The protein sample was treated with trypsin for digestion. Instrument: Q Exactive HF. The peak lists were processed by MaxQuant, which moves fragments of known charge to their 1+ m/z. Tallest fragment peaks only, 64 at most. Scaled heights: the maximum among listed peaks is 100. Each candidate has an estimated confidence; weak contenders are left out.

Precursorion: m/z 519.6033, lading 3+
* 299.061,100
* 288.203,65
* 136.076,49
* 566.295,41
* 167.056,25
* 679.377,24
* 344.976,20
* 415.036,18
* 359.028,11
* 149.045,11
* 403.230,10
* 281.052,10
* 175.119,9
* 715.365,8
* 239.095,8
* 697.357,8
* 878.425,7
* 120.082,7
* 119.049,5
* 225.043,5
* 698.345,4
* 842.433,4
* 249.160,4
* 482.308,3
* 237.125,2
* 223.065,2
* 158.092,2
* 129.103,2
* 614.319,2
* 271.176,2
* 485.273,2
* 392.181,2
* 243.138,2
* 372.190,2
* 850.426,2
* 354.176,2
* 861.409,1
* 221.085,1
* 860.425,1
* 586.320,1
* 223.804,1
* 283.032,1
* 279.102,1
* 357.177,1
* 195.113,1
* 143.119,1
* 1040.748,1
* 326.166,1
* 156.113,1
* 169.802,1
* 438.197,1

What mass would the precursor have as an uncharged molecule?
First m/z − 1.00728, then × 3: 1555.788 Da.

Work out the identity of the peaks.
* 175.12 = y1 +R
* 288.20 = y2 +L
* 403.23 = y3 +D
* 566.30 = y4 +Y
* 679.38 = y5 +I
* 842.43 = y6 +Y
* 372.19 = b3 +KNE
* 485.27 = b4 +L
* 243.14 = b4++
* 614.32 = b5 +E
* 715.37 = b6 +T
* 878.43 = b7 +Y
* 158.09 = y1-NH3
* 271.18 = y2-NH3
* 354.18 = b3-H2O
* 697.36 = b6-H2O
* 698.35 = b6-NH3
* 860.43 = b7-H2O
* 861.41 = b7-NH3
* 586.32 = a5
* 850.43 = a7
* 357.18 = int(NEL)
* 392.18 = int(IYD)
* 136.08 = imm(Y)

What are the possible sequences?
KNELETYIYDLR
Match confidence: 99%
Alternatives: none in contention

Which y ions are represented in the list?
y1, y2, y3, y4, y5 and y6.

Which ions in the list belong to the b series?
b3, b4, b5, b6 and b7.